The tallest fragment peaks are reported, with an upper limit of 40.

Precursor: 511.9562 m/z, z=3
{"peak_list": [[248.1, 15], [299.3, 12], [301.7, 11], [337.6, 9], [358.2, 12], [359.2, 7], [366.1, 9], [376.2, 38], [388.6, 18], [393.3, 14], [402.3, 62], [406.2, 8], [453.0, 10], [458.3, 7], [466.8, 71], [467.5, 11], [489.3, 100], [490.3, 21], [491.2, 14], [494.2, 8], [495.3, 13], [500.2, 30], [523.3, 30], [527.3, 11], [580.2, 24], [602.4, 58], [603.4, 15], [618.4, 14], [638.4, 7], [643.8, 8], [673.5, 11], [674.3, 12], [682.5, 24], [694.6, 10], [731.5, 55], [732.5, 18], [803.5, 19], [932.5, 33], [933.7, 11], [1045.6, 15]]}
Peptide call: [+57.0215]-IKVEFEELLQTK
Confidence in the match: 75%
Competing matches: IK[+57.0215]VEFEELLQTK, probability 5%
The doubt is over which residue is modified.
Neutral mass: 1532.847 Da
Assignments, assuming the first:
248.1 → y2
299.3 → b2
301.7 → y5²⁺
337.6 → b5²⁺
366.1 → y6²⁺
376.2 → y3
393.3 → b6-H2O²⁺
402.3 → b6²⁺
466.8 → b7²⁺
489.3 → y4
490.3 → y4 isotope
495.3 → y8-H2O²⁺
523.3 → b8²⁺
527.3 → b4
580.2 → b9²⁺
602.4 → y5
603.4 → y5 isotope
618.4 → y10²⁺
643.8 → b10²⁺
673.5 → y11-H2O²⁺
674.3 → b5
682.5 → y11²⁺
694.6 → b11²⁺
731.5 → y6
732.5 → y6 isotope
803.5 → b6
932.5 → b7
1045.6 → b8

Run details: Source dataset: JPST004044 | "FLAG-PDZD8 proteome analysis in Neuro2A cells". Organism of origin: Mus musculus. The study identifies proteins that associate with PDZD8 in mouse neuroblastoma Neuro2A cells. FLAG-PDZD8 complexes were immunopurified from cells stably expressing FLAG-PDZD8 or a control vector, and peptides found in the control were subtracted to define PDZD8 interactors. Sample details: strain: Neuro2A; material: cells; extract: FLAG immunoprecipitate. Protease for the digest: trypsin. Instrument of acquisition: LTQ Orbitrap. Fragment masses are of low resolution, good to about 0.5 m/z.